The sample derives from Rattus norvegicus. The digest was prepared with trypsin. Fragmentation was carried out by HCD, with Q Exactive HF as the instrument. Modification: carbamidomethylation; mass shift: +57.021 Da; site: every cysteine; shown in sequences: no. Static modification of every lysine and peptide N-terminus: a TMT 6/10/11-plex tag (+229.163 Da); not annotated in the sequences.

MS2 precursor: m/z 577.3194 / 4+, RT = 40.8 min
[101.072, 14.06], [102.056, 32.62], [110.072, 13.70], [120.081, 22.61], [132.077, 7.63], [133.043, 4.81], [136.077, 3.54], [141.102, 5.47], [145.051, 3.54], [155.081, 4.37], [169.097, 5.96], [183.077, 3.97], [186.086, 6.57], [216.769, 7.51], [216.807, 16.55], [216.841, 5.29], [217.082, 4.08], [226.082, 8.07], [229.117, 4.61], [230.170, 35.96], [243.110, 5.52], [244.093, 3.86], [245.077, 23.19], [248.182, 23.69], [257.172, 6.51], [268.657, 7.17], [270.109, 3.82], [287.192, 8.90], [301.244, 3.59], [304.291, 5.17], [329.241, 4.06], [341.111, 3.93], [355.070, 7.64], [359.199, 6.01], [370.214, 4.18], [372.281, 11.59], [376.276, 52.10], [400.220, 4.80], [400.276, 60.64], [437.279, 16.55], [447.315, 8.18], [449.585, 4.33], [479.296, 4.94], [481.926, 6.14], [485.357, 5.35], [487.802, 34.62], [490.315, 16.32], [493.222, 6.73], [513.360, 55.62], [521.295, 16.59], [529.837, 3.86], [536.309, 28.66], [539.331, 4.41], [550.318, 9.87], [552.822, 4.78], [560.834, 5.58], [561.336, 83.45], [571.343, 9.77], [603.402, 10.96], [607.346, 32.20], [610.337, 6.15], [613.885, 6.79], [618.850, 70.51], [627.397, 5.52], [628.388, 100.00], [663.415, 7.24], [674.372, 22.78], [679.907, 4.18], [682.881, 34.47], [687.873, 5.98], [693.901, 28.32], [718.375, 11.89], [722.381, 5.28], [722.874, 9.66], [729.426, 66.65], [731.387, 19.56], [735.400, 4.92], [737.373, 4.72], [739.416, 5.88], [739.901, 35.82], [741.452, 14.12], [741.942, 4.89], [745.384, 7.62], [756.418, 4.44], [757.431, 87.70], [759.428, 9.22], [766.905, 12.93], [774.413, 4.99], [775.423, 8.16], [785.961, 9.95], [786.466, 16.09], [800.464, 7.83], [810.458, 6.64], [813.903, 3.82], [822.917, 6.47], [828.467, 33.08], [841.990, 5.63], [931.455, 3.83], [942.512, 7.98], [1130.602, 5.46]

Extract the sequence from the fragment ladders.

The neutral mass of the precursor (m/z 577.3194, 4+) is 2305.248 Da.

y ladder, starting at 19.018 for water plus a proton, read from the C-terminus:
y1 376.276: +357.258 = K(+229.16)
y2 490.315: +114.039 = N
y3 603.402: +113.087 = L/I
What is left from the last y ion to MH+: 1702.85 = a gap that this step does not resolve

b ions, from the N-terminus, starting at a proton (1.007):
b1 287.192: +286.185 = G with the terminal +229.16
b2 400.276: +113.084 = L/I
b3 513.360: +113.084 = L/I
b4 628.388: +115.028 = D
b5 757.431: +129.043 = E
b6 828.467: +71.036 = A
b7 942.512: +114.045 = N

Given the precursor mass, the b ion at 942.512 and the y ion at 603.402 break bonds that are 761.35 apart: a gap that this step does not resolve

Putting the steps together: GLLDEAN[gap 761.35]LNK. This is not a full sequence. I and L are not distinguished.

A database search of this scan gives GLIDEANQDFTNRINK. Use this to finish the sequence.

- QDFTNR: calculated 761.346, observed 761.35
Calculated mass 2305.243 Da; observed 2305.248 Da.

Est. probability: 0.99
Annotated peaks:
m/z 376.28: y1 +K
m/z 490.32: y2 +N
m/z 603.40: y3 +I
m/z 437.28: y5++ +NR
m/z 487.80: y6++ +T
m/z 561.34: y7++ +F
m/z 618.85: y8++ +D
m/z 682.88: y9++ +Q
m/z 739.90: y10++ +N
m/z 775.42: y11++ +A
m/z 287.19: b1 +G
m/z 400.28: b2 +L
m/z 513.36: b3 +I
m/z 628.39: b4 +D
m/z 757.43: b5 +E
m/z 828.47: b6 +A
m/z 942.51: b7 +N
m/z 552.82: y7-NH3++
m/z 610.34: y8-NH3++
m/z 674.37: y9-NH3++
m/z 731.39: y10-NH3++
m/z 766.91: y11-NH3++
m/z 739.42: b5-H2O
m/z 810.46: b6-H2O
m/z 372.28: a2
m/z 186.09: int. AN
m/z 217.08: int. DE-CO
m/z 229.12: int. ID
m/z 243.11: int. NQ
m/z 244.09: int. QD
m/z 245.08: int. DE
m/z 101.07: Q immonium
m/z 102.06: E immonium
m/z 120.08: F immonium
m/z 230.17: cleaved tag